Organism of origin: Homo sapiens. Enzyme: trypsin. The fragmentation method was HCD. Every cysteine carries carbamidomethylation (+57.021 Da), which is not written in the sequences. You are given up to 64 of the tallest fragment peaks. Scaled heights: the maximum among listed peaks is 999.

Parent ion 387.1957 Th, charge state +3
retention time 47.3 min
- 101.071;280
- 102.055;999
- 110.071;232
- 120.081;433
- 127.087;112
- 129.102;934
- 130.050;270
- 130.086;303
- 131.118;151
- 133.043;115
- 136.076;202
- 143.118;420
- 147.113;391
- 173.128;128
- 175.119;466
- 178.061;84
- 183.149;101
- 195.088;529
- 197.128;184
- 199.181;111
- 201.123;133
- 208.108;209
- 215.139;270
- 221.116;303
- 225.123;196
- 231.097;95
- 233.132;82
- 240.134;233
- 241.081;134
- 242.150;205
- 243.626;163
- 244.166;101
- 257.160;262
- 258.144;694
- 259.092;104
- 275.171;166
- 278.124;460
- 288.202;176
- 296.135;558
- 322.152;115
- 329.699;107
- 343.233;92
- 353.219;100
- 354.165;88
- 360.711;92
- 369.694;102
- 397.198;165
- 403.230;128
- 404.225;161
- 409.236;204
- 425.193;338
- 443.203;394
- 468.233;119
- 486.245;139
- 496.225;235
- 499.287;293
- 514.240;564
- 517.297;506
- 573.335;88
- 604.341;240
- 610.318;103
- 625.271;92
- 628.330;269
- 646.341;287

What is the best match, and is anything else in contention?
GHTFAEELQK
Probability: 99%

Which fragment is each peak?
101.07 [imm(Q)]; 102.06 [imm(E)]; 110.07 [imm(H)]; 120.08 [imm(F)]; 129.10 [y1-H2O]; 130.09 [y1-NH3]; 147.11 [y1]; 195.09 [b2]; 231.10 [int(EE-CO)]; 241.08 [int(EE-H2O)]; 242.15 [int(LQ)]; 257.16 [y2-H2O]; 258.14 [y2-NH3]; 259.09 [int(EE)]; 275.17 [y2]; 278.12 [b3-H2O]; 296.14 [b3]; 425.19 [b4-H2O]; 443.20 [b4]; 486.25 [a5]; 496.23 [b5-H2O]; 499.29 [y4-H2O]; 514.24 [b5]; 517.30 [y4]; 625.27 [b6-H2O]; 628.33 [y5-H2O]; 646.34 [y5]

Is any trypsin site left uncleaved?
There are none.

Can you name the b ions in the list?
b2, b3, b4 and b5.